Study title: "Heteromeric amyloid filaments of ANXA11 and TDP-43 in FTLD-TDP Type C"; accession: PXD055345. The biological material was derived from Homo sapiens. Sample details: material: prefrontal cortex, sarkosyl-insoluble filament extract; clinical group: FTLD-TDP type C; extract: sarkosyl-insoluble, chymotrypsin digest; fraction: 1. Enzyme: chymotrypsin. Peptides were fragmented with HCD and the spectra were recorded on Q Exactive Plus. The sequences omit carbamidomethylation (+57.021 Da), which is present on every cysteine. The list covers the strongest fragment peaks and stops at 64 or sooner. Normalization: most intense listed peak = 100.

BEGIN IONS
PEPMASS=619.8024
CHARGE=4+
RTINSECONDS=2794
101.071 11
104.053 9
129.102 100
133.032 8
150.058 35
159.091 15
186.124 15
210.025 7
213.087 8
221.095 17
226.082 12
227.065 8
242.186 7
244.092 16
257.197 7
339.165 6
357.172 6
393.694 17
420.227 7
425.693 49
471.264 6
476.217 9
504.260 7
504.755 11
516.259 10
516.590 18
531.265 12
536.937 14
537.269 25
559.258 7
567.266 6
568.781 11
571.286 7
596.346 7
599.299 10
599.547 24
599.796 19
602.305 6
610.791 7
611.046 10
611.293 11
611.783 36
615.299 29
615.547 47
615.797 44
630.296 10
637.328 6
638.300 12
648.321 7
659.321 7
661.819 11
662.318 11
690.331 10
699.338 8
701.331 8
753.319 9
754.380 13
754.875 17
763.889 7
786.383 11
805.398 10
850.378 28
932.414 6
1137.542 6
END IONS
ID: QDIKKPAEDEWGKTPDAM[+15.9949]KAAM - 99%
Calculated monoisotopic mass: 2475.1774 Da | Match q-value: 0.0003 | Protein match: Ferritin light chain (FTL, P02792) | Location: 80-101 | Organism: Homo sapiens | Observed mass: 2475.180 Da | Order not shown by the fragments: Q1-D2, I3-K5, P6-E10, K19-A20
Matched peaks:
ion	m/z
y8++	425.693
precursor-NH3++++	615.547
precursor-NH3++++ 13C	615.797
y1	150.058
precursor-H2O++++	615.299
y8	850.378
b13-NH3++	754.875
y8-CH4SO++	393.694
y2	221.095
b2	244.092
int. GK	186.124
imm(W)	159.091
b13-H2O++	754.380
y6	638.300
b2-H2O	226.082
y10-H2O++	531.265
b11-NH3++	662.318
y11++	568.781
y8-CH4SO	786.383
b9-NH3++	504.755
y12++	661.819
a1	101.071
b12-H2O++	690.331
b14-NH3++	805.398
imm(M)	104.053
y9++	476.217
y7	753.319
b12++	699.338
b2-NH3	227.065
int. PD	213.087
int. PDAM[+15.9949]K	559.258
int. KK	257.197
b9-H2O++	504.260
y4	420.227
int. IK	242.186
b10-NH3	1137.542
y17++	932.414
b3-H2O	339.165
y5	567.266